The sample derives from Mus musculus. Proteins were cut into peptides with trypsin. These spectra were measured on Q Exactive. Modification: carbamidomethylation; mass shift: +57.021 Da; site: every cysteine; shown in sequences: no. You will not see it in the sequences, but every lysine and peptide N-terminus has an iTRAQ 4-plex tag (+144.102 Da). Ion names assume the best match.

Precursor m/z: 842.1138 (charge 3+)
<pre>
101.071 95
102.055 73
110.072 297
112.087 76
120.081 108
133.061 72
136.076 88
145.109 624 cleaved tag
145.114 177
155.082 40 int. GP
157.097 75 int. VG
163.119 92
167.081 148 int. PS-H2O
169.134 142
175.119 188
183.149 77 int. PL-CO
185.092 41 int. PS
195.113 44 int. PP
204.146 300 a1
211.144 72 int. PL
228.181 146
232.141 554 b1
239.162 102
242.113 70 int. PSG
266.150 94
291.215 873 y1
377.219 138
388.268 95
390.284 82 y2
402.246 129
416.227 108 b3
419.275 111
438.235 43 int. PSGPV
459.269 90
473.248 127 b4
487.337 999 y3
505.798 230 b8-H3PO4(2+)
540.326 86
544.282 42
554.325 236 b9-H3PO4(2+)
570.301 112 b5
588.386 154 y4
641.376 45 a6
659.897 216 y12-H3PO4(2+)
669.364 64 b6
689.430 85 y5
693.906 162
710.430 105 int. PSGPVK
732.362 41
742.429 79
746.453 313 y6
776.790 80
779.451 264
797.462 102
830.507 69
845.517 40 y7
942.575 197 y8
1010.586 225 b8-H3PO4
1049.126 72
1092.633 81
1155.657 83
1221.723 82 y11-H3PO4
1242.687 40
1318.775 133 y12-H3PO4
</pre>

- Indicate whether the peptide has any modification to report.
  Yes. What should be reported: phosphorylation on S8 and phosphorylation on S12.

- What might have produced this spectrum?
  * SPSGPVKS[Phospho]PPLS[Phospho]PVGTTPVK, 99%

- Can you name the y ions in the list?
  y1, y2, y3, y4, y5, y6, y7 and y8.